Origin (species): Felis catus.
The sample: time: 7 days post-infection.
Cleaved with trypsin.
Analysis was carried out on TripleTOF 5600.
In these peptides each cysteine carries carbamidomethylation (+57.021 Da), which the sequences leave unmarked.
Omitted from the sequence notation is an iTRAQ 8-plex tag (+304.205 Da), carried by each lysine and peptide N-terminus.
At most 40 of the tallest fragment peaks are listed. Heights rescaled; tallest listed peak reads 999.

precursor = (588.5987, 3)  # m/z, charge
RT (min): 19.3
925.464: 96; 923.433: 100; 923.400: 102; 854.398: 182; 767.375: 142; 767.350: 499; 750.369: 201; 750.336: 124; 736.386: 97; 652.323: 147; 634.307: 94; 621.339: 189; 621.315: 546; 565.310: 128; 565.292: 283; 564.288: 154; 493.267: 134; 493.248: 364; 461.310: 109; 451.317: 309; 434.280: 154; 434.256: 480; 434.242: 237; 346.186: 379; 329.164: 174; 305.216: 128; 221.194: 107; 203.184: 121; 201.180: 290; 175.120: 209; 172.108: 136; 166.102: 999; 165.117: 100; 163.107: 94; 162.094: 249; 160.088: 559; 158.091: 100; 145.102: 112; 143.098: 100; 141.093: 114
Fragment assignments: y1 (175.120), y4 (346.186), y5 (493.248), y6 (564.288), y7 (621.315), b1 (434.256), b2 (565.292), b3 (652.323), b4 (767.350), b5 (854.398), y1-NH3 (158.091), b3-H2O (634.307)
Possible peptides:
#1 EMSDSCEGAFGGGR, 90%
Elemental formula: C63[13C]7H110N21[15N]O27S2 | Protein match: non-specific serine/threonine protein kinase (WNK2, A0ABI7X287) | Residues: 1097-1110 | Protein's organism: Felis catus